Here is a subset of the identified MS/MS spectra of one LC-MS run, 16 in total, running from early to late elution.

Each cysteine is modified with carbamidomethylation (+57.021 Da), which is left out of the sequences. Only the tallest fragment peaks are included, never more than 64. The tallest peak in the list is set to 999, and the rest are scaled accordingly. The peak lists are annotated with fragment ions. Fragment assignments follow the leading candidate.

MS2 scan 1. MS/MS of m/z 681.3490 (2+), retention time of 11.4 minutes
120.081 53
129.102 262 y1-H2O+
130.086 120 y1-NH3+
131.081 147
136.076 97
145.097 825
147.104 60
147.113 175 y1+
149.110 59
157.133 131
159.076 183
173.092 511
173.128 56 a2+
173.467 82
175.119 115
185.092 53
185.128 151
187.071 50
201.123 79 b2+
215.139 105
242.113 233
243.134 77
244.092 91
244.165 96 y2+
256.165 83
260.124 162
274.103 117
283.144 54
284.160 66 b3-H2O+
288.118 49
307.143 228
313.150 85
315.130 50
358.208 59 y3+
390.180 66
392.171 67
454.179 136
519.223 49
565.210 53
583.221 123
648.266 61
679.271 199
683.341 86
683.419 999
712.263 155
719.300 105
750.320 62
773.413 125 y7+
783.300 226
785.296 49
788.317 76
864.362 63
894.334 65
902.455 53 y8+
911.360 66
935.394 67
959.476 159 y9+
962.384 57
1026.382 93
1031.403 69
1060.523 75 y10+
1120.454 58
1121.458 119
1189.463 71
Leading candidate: LSTTGESTVQNPK
Assignment confidence: highly likely
Mods: none
Error: +0.0 ppm
Cleavages seen: 8 of 12
Residues the ladder does not order: L1-S2, S7-Q10

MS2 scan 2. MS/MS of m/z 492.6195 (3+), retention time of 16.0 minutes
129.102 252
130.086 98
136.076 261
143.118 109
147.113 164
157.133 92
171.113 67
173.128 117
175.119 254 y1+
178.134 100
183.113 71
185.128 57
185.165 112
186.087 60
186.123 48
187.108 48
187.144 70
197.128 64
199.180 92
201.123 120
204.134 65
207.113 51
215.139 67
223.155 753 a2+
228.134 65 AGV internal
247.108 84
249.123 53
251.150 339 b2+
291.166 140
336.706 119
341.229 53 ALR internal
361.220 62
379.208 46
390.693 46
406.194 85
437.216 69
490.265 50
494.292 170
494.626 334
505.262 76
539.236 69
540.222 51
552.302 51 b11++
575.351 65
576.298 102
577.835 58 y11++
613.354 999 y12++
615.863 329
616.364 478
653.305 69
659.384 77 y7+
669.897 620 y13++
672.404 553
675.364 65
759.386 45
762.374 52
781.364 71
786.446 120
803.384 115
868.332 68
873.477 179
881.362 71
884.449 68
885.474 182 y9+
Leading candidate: HIALRPEGTAGVVR
Assignment confidence: almost certain
Mods: none
Error: -0.1 ppm
Cleavages seen: 7 of 13
Residues the ladder does not order: L4-R5, P6-E7, G8-G11
Another precursor seems to contribute: QYQHIQVAVDGSK [z=3] - y1+ at 147.113; y3+ at 291.166; y4+ at 406.194; y5+ at 505.262; y6+ at 576.298; y7+ at 675.364

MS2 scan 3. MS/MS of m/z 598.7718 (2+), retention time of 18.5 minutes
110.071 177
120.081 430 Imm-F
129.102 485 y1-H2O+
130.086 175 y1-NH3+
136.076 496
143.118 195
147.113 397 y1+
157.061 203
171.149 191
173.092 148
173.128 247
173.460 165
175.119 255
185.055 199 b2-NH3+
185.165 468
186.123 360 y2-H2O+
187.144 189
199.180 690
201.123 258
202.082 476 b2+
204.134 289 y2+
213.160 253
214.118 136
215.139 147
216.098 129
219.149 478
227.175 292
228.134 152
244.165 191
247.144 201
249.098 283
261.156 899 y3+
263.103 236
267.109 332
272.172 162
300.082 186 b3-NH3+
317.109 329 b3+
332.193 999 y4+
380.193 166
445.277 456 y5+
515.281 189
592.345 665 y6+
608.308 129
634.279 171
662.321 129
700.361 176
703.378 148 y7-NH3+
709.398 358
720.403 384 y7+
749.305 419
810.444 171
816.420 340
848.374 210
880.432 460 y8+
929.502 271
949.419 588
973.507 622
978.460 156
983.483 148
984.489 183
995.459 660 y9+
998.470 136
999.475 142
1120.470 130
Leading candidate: SNDCQFLAGGK
Assignment confidence: almost certain
Mods: only the fixed ones
Error: -0.1 ppm
Cleavages seen: 9 of 10
Residues the ladder does not order: S1-N2

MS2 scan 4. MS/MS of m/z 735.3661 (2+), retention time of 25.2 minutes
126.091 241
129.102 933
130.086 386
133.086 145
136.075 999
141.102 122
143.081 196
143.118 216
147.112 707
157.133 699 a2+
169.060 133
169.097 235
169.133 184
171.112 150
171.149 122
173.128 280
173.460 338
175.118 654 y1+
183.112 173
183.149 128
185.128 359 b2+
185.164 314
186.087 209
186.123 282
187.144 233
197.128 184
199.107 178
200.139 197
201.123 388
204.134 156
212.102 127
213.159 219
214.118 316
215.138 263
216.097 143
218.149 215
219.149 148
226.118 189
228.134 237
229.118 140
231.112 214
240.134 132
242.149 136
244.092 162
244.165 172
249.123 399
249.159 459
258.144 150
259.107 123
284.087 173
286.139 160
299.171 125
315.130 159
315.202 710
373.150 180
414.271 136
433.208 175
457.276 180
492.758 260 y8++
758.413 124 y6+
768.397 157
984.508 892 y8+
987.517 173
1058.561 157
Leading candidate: ALEGDPEQQDVIR
Assignment confidence: highly likely
Mods: none
Error: +1.3 ppm
Cleavages seen: 4 of 12
Residues the ladder does not order: A1-L2, E3-D5, P6-E7, Q8-I12

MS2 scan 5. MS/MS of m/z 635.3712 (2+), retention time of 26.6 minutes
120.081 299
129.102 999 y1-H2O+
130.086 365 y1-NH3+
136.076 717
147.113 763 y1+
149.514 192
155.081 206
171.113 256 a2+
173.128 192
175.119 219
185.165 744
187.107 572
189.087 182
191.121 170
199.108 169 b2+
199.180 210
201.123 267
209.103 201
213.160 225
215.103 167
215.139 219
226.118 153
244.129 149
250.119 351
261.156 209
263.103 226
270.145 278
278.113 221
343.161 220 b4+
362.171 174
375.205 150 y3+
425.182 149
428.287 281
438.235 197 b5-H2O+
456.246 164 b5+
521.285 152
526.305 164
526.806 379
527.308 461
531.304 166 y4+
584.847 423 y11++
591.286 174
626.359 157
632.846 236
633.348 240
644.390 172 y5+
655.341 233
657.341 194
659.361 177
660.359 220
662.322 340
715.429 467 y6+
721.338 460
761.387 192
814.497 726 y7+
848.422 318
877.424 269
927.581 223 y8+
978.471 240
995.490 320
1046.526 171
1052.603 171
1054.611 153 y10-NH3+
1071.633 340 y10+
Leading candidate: TPGSIVAIRPMK
Assignment confidence: almost certain
Mods: none
Error: +0.3 ppm
Cleavages seen: 9 of 11
Residues the ladder does not order: G3-S4, P10-M11

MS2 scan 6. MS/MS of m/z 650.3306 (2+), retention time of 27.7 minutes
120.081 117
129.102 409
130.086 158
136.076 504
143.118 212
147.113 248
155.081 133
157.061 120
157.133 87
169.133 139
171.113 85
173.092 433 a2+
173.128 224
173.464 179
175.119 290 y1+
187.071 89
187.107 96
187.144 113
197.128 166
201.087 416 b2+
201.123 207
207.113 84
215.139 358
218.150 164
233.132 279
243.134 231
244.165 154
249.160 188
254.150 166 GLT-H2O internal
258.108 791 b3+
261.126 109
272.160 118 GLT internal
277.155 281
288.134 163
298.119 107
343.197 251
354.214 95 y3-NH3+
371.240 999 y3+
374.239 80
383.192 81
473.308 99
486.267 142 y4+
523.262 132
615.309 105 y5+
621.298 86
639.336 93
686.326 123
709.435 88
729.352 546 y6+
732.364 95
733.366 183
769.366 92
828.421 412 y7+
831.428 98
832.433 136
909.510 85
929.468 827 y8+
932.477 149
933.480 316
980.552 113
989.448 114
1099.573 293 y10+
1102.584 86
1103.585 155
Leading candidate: AEGLTVNEDPVR
Assignment confidence: almost certain
Mods: none
Error: +0.0 ppm
Cleavages seen: 9 of 11
Residues the ladder does not order: A1-E2, P10-V11

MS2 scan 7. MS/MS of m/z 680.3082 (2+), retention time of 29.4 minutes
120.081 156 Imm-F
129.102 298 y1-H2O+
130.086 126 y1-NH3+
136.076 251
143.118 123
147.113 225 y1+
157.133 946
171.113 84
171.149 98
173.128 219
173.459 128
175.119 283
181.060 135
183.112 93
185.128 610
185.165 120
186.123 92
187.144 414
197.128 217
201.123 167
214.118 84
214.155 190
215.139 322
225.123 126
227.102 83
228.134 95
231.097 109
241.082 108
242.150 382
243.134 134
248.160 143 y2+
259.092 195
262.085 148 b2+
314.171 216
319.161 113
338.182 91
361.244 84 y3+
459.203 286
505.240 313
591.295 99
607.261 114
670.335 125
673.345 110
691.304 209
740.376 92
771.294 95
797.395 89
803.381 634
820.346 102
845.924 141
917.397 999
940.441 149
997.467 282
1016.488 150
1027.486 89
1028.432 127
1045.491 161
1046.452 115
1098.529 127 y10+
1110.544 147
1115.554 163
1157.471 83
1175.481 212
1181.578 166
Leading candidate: NM[+15.9949]TSSDFAEITK
Assignment confidence: highly likely
Mods: oxidation on M2
Error: -0.4 ppm
Cleavages seen: 4 of 11
Residues the ladder does not order: N1-M2, T3-E9

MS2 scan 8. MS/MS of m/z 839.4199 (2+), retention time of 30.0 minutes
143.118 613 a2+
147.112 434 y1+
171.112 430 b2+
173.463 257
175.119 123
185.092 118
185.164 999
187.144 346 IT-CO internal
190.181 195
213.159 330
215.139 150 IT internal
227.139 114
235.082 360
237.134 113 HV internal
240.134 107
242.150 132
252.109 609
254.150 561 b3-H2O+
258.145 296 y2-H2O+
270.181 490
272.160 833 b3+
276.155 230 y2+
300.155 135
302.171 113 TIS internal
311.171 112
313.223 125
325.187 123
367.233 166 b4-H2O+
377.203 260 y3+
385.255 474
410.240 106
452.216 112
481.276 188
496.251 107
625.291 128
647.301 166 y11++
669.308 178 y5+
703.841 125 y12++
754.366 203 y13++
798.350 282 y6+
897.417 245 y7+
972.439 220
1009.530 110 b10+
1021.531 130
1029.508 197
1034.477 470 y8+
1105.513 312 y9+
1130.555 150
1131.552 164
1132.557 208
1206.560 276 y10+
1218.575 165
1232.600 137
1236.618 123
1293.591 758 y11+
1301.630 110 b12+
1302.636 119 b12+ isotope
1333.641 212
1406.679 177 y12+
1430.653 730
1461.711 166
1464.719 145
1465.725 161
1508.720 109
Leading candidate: GITISTAHVEYETEK
Assignment confidence: almost certain
Mods: none
Error: -0.3 ppm
Cleavages seen: 12 of 14
Residues the ladder does not order: G1-I2, Y11-E12

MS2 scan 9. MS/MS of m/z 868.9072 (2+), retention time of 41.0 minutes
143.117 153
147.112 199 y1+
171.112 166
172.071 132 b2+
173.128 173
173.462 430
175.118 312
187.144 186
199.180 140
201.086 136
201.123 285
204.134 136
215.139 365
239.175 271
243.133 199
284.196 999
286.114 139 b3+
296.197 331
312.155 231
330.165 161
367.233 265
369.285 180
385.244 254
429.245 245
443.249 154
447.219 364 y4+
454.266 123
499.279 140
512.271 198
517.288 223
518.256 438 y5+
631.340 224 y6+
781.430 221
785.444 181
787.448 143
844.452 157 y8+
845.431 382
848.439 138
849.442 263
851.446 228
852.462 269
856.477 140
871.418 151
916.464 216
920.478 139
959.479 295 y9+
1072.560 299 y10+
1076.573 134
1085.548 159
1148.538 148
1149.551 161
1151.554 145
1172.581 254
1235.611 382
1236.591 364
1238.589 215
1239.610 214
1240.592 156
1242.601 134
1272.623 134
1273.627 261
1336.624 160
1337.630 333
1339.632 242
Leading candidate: NGNSEYLDNVIAGNEK
Assignment confidence: almost certain
Mods: none
Error: -0.8 ppm
Cleavages seen: 9 of 15
Residues the ladder does not order: N1-G2, S4-Y6, N9-V10, G13-E15

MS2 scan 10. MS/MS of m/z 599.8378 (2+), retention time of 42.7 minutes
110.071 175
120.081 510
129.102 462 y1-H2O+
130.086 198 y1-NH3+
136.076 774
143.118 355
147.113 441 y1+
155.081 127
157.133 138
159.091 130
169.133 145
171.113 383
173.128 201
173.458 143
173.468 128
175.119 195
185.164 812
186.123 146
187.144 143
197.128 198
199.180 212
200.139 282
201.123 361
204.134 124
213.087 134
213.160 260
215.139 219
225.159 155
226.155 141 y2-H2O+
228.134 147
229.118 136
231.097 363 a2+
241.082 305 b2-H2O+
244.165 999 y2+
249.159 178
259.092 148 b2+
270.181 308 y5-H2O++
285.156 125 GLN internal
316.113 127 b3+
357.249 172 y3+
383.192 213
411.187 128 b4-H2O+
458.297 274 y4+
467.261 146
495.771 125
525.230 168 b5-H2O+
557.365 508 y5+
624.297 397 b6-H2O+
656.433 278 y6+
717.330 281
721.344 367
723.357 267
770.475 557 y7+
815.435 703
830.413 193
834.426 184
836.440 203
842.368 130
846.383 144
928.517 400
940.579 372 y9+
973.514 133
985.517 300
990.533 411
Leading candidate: EEGLNVVTLPK
Assignment confidence: almost certain
Mods: none
Error: +0.5 ppm
Cleavages seen: 9 of 10
Residues the ladder does not order: none

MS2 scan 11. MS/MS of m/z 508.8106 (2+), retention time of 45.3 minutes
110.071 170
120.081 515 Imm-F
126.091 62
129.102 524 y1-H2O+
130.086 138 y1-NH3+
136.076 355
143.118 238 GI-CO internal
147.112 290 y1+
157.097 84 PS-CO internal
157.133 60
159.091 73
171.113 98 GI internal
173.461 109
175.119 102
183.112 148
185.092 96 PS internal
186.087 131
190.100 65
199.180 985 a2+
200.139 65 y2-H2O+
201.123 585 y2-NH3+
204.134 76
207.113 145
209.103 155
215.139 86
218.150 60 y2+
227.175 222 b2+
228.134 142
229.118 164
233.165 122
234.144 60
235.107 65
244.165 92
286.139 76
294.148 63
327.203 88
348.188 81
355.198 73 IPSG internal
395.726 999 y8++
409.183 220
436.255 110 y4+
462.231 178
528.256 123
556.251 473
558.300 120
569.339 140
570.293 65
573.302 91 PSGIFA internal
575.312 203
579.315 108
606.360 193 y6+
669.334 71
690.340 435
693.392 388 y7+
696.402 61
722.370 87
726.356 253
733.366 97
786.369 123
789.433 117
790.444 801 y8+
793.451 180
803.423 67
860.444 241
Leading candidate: LIPSGIFAAK
Assignment confidence: almost certain
Mods: none
Error: +0.0 ppm
Cleavages seen: 6 of 9
Residues the ladder does not order: G5-I6, F7-A8

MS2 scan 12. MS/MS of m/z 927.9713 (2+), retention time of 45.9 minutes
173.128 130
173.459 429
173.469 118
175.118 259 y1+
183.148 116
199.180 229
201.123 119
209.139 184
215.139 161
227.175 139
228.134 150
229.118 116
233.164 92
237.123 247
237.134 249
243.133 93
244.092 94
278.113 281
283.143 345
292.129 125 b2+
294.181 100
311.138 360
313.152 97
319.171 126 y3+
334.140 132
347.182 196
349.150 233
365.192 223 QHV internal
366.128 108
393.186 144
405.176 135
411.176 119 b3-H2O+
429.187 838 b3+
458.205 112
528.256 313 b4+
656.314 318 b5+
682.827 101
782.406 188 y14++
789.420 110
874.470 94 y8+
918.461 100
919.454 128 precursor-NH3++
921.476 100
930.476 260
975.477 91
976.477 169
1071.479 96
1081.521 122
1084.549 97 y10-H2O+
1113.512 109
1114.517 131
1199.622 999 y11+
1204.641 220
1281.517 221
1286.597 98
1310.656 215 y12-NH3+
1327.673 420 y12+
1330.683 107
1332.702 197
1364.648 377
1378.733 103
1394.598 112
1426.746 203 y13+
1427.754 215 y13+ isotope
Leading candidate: YQHVQPEVAELIESGR
Assignment confidence: highly likely
Mods: none
Error: +0.5 ppm
Cleavages seen: 7 of 15
Residues the ladder does not order: Y1-Q2, P6-V8, A9-E13, S14-G15

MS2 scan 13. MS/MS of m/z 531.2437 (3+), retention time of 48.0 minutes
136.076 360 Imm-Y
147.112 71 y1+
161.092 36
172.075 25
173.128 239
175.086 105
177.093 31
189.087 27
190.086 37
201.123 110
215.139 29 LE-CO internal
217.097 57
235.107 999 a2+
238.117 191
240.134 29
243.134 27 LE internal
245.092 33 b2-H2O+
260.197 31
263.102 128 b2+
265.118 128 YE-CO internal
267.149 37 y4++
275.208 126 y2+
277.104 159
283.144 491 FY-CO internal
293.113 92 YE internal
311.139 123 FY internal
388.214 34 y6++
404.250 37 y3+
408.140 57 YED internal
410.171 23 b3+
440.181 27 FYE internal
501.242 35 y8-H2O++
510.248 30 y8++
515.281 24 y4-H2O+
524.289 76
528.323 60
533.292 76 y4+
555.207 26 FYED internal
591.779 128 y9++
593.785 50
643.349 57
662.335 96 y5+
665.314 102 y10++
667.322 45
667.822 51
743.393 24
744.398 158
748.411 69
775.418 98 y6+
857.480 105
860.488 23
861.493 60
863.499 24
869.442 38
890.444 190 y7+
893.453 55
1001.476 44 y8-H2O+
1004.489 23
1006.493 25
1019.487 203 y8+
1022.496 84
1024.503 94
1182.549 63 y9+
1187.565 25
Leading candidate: DFFYEDLEEEKK
Assignment confidence: almost certain
Mods: none
Error: +0.2 ppm
Cleavages seen: 10 of 11
Residues the ladder does not order: D1-F2

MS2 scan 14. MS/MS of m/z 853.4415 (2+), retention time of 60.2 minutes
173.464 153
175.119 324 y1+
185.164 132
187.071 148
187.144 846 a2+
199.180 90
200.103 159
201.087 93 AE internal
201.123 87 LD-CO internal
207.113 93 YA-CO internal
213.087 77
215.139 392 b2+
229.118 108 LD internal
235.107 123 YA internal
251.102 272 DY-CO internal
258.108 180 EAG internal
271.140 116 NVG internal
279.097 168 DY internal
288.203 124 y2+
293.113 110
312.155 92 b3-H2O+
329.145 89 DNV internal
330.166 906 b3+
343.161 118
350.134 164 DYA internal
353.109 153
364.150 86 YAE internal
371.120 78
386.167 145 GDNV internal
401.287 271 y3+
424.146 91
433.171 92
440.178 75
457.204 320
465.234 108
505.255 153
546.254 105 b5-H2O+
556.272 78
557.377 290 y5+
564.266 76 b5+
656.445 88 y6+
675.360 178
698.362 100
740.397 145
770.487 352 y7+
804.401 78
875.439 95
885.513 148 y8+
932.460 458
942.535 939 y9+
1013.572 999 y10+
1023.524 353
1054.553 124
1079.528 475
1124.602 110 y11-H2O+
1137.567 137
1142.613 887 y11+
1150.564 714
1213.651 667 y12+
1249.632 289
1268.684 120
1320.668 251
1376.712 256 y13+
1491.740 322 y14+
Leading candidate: TLDYAEAGDNVGVLLR
Assignment confidence: almost certain
Mods: none
Error: +0.1 ppm
Cleavages seen: 13 of 15
Residues the ladder does not order: T1-L2, G12-V13

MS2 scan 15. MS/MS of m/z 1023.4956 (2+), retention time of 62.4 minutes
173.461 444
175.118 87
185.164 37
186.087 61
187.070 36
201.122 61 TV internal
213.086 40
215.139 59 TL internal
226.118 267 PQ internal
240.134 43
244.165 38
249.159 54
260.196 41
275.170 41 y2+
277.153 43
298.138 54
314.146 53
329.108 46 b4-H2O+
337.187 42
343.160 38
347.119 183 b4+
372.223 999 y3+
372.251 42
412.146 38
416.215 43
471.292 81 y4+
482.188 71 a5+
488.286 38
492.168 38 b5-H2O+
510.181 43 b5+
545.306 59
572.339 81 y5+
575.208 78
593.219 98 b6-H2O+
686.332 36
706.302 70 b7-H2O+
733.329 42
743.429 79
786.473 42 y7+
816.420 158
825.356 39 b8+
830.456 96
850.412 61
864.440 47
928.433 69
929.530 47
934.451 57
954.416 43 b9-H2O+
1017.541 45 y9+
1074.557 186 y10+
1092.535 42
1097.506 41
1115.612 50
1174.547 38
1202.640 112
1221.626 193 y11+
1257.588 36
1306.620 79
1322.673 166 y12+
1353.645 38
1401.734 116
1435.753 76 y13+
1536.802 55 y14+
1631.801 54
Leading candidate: SGSDYTLTFGACTITVPQK
Assignment confidence: almost certain
Mods: only the fixed ones
Error: -0.4 ppm
Cleavages seen: 12 of 18
Residues the ladder does not order: S1-D4, A11-C12, T13-I14, Q18-K19

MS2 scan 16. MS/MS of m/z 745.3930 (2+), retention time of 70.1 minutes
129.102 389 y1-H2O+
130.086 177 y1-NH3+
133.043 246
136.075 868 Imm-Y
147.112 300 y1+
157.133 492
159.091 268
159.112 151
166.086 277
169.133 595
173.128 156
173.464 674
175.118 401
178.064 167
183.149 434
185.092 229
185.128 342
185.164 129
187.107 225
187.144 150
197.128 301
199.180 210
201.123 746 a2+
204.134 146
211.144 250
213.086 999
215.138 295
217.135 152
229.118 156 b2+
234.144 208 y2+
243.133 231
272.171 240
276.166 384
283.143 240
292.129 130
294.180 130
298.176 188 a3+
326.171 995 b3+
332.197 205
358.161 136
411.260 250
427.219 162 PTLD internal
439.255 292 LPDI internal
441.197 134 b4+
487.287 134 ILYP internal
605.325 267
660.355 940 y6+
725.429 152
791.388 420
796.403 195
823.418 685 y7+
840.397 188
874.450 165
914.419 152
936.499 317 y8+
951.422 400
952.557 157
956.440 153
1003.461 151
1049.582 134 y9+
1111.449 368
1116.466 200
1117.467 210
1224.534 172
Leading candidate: DLPDILYPTLDSK
Assignment confidence: almost certain
Mods: none
Error: +0.2 ppm
Cleavages seen: 8 of 12
Residues the ladder does not order: D1-L2, P8-D11

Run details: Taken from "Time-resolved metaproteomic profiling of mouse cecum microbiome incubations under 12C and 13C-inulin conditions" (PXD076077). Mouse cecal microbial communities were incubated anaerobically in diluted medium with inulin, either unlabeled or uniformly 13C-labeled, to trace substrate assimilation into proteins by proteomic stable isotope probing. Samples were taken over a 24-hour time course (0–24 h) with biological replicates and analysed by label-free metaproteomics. Enzyme: trypsin. Acquisition: HCD on Orbitrap Fusion.